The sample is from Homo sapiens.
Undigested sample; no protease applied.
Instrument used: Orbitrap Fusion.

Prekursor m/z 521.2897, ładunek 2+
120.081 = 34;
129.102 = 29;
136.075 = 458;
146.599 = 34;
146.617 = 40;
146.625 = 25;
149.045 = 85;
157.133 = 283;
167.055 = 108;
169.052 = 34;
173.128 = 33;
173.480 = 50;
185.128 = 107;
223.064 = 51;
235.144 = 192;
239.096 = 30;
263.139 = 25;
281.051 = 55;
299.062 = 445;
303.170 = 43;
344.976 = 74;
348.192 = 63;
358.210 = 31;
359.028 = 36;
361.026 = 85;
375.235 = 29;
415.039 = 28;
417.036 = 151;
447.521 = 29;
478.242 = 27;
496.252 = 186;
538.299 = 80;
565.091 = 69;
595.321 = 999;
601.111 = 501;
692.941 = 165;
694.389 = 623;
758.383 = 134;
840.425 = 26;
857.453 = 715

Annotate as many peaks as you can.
{"y3 +TRV": 375.235, "y4 +Y": 538.299, "y5 +G": 595.321, "y6 +V": 694.389, "y7 +Y": 857.453, "b2 +AL": 185.128, "b3 +Y": 348.192, "y3-NH3": 358.210, "y7-NH3": 840.425, "a2": 157.133, "internal YV-CO": 235.144, "internal YV": 263.139, "internal GYTR": 478.242, "Imm-Y": 136.075}

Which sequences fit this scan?
ALYVGYTRV
Est. probability: 99%

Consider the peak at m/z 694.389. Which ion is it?
For m/z 694.389, the assignment is y6: the last 6 residues (VGYTRV), charge 1+.

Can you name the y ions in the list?
y3, y4, y5, y6 and y7.

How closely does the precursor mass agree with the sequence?
Against the calculated m/z of 521.2900, the error is -0.6 ppm.

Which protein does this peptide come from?
Phospholipid phosphatase 2 (PLPP2, O43688), residues 207 to 215.